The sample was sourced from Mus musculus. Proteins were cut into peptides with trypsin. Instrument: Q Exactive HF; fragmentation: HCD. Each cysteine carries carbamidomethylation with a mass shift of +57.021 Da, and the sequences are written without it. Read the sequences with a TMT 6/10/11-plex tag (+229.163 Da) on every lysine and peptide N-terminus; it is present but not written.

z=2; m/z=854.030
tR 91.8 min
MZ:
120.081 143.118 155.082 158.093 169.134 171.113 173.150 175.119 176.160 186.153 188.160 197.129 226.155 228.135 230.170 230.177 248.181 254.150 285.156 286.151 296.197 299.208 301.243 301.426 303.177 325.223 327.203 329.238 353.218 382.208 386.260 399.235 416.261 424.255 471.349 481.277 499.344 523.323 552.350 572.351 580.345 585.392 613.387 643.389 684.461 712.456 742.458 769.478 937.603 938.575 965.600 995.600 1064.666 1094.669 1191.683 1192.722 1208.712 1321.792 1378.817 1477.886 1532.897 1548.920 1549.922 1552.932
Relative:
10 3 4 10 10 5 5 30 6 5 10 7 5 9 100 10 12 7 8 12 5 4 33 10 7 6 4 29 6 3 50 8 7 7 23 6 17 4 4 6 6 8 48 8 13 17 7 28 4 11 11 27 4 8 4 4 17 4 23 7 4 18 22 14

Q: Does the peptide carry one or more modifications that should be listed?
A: The answer is no.

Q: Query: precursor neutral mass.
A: Subtract 1.00728 from the m/z and multiply the result by 2: 1706.045 Da.

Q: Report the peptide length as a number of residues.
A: Peptide length = 16 residues.

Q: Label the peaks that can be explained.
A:
230.170 → whole tag
386.260 → b2
613.387 → b4
301.243 → a1
175.119 → y1
329.238 → b1
769.478 → b6
995.600 → y11
1378.817 → y15
471.349 → a3
712.456 → b5
499.344 → b3
1208.712 → y13
684.461 → a5
286.151 → y3-NH3
965.600 → b8
938.575 → y10
169.134 → internal-PV-CO
158.093 → y1-NH3
228.135 → internal-IN
643.389 → y7
585.392 → a4
1094.669 → y12
285.156 → internal-GIN
399.235 → y4-NH3
197.129 → internal-PV
303.177 → y3
416.261 → y4
742.458 → y8
254.150 → internal-VGP
424.255 → internal-PVVAG
572.351 → y6
353.218 → internal-VGPV
296.197 → internal-PVV
171.113 → internal-GI
937.603 → a8
1192.722 → b11
155.082 → internal-GP
1321.792 → y14
1064.666 → b9
327.203 → internal-INV
523.323 → internal-PVVAGV
1191.683 → y13-NH3
143.118 → internal-GI-CO

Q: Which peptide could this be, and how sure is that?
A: VGINVGPVVAGVIGAR - 0.99

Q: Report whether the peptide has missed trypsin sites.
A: No site was missed.